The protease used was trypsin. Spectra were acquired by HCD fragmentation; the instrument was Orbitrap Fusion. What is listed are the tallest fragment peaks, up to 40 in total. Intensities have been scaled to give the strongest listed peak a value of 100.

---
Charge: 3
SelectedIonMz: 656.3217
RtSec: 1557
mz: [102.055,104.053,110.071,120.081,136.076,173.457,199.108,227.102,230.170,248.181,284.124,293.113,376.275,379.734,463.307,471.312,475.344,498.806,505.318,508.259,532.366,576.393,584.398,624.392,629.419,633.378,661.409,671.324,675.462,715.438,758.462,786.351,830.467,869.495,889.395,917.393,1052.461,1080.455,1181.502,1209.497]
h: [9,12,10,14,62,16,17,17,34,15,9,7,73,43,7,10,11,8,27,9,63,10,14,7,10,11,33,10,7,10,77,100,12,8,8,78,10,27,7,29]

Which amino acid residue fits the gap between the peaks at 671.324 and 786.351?
For a gap of 115.027, the match is aspartate (D), with residue mass 115.027.

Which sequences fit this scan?
(+229.16)-DYYDMYEPEGVK(+229.16) (prob. 99%)

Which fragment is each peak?
102.055 is imm. E; 104.053 is imm. M; 136.076 is imm. Y; 199.108 is int EP-CO; 227.102 is int EP; 230.170 is cleaved tag; 284.124 is int PEG; 293.113 is int YE; 376.275 is y1; 379.734 is y5²⁺; 475.344 is y2; 508.259 is b2; 532.366 is y3; 661.409 is y4; 671.324 is b3; 758.462 is y5; 786.351 is b4; 869.495 is y6-H2O; 889.395 is a5; 917.393 is b5; 1052.461 is a6; 1080.455 is b6; 1181.502 is a7; 1209.497 is b7

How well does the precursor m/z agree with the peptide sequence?
The calculated m/z comes out at 656.3218, for an error of -0.2 ppm.